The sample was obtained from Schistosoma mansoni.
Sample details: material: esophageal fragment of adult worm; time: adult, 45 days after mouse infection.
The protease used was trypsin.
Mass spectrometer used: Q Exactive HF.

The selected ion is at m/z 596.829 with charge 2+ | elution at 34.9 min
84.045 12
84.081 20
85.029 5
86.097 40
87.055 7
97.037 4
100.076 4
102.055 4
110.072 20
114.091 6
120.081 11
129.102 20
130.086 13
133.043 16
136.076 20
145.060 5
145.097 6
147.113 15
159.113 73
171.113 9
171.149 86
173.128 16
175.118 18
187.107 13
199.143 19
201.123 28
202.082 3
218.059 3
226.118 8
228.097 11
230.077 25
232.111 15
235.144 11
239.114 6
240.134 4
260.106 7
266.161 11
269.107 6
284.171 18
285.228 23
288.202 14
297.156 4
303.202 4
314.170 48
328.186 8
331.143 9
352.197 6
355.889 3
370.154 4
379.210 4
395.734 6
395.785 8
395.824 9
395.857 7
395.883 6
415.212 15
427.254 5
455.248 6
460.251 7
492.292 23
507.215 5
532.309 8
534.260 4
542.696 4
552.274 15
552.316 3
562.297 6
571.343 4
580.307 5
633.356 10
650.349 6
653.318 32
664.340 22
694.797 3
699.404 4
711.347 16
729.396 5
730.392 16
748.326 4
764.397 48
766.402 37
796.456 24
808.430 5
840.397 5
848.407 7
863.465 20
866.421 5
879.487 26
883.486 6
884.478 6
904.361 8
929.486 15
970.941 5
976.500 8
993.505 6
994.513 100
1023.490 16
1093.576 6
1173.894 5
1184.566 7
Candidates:
1. VVDLITHMHK	almost certain, 99%
Modifications: none
Chemical formula: C53H89N15O14S
Bonds covered: 9 of 9
Organism: Schistosoma mansoni
Peak labels:
y1	147.113
y2	284.171
y3	415.212
y4	552.274
y5	653.318
y6	766.402
y7	879.487
y8	994.513
y9	1093.576
b2	199.143
b3	314.170
b4	427.254
b8^2	455.248
y1-18	129.102
y1-17	130.086
y2-18	266.161
y4-18	534.260
y8-18	976.500
a2	171.149
int VDL	328.186
int ITH	352.197
int THM	370.154
int THMH	507.215
immonium K-17	84.081
immonium L/I	86.097
immonium H	110.072
Likely interfering peptide: AVC[Carbamidomethyl]VMTGTAGVK (2+), giving b2 171.113, y3 303.202, b3 331.143, y6 532.309, y7 633.356, y8 764.397, y9 863.465, y10 1023.490